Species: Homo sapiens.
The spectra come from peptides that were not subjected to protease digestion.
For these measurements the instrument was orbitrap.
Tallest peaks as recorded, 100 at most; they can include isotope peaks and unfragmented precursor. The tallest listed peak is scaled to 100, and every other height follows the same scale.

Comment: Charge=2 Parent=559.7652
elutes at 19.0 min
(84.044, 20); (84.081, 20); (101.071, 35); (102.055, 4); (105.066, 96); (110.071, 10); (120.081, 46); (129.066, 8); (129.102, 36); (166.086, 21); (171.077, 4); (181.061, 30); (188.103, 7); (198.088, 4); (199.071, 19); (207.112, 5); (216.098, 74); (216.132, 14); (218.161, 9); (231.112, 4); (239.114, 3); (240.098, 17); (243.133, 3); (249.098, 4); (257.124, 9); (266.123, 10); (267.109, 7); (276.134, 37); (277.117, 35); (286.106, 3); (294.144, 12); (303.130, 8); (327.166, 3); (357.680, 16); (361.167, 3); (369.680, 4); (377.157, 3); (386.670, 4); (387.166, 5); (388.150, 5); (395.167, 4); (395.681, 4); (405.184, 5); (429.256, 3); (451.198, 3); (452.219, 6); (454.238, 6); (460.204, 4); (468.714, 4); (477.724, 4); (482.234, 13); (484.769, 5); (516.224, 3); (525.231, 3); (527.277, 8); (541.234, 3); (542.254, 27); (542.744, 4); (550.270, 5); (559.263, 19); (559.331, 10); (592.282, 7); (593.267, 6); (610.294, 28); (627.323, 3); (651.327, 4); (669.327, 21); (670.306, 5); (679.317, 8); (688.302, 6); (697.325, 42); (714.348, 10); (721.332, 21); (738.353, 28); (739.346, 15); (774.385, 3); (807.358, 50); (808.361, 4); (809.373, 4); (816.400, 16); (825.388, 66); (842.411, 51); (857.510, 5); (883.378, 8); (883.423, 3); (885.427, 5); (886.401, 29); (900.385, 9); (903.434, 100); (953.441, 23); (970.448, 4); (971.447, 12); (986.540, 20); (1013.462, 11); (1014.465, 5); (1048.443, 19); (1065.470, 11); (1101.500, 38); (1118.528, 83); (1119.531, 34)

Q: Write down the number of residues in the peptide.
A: Residue count: 9.

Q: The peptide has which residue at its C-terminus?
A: Phenylalanine, symbol F.

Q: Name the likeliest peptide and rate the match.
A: SQSKEHQQF
How sure: 99%

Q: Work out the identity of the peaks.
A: y1 (166.086); y2 (294.144); y5 (688.302); y6 (816.400); y7 (903.434); y7++ (452.219); b2 (216.098); b3 (303.130); b6 (697.325); b7 (825.388); b8 (953.441); y2-H2O (276.134); y2-NH3 (277.117); y7-H2O (885.427); y7-NH3 (886.401); b2-H2O (198.088); b2-NH3 (199.071); b3-NH3 (286.106); b4-H2O++ (207.112); b5-H2O (542.254); b6-H2O (679.317); b8-NH3++ (468.714); a2 (188.103); a6 (669.327); precursor (1118.528); internal EHQ-H2O (377.157); internal EHQ (395.167); internal SKEH (482.234); immonium E-H2O (84.044); immonium K-NH3 (84.081); immonium Q (101.071); immonium E (102.055); immonium H (110.071); immonium F (120.081); precursor M+1 (1119.531)

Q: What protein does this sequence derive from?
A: Glycerol-3-phosphate acyltransferase 1, mitochondrial (GPAM, Q9HCL2), residues 709 to 717.

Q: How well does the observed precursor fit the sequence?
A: Theoretical m/z = 559.7649, thus error = +0.5 ppm.

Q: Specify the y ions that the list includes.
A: y1, y2, y5, y6 and y7.

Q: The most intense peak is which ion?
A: You are looking at y7 at m/z 903.434, which corresponds to the last 7 residues (SKEHQQF), charge 1+.